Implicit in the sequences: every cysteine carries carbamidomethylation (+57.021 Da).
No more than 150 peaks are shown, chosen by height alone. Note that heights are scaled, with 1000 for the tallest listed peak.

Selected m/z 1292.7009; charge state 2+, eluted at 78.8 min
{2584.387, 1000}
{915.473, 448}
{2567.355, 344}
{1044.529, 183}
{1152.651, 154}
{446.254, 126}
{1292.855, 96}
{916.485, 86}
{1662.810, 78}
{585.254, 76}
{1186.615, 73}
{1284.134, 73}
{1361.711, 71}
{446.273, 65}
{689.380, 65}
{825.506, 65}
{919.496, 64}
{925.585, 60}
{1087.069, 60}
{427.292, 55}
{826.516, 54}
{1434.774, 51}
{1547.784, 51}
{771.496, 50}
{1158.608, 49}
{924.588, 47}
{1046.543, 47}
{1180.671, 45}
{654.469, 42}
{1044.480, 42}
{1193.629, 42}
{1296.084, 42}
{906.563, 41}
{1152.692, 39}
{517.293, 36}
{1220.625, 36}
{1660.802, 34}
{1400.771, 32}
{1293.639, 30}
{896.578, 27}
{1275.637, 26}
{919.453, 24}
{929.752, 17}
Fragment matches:
446.254  y4
517.293  y5
689.380  y7
825.506  b8
826.516  b8+i
896.578  a9
906.563  b9-H2O
915.473  y9
924.588  b9
1044.529  y10
1152.651  b11
1186.615  y23^2
1361.711  y13
1660.802  y16
2584.387  prec
Candidate: VIILLTDGVNNAGFIEPETAADIAK (confidence 0.90)
PTMs: none
Theoretical neutral mass: 2583.3796 Da
Error: +3.0 ppm
Explained intensity: 58%
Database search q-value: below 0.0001
Species: Flavobacterium johnsoniae
Neutral mass: 2583.387 Da
Residues whose order the peaks leave open: V1-I2, I3-G8, G13-I15, P17-E18, T19-A20, D22-K25

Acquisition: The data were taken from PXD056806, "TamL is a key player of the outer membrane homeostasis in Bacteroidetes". Sample organism: Flavobacterium johnsoniae. Sample conditions: medium: CYE medium. The protease here was trypsin. Instrument = timsTOF Pro.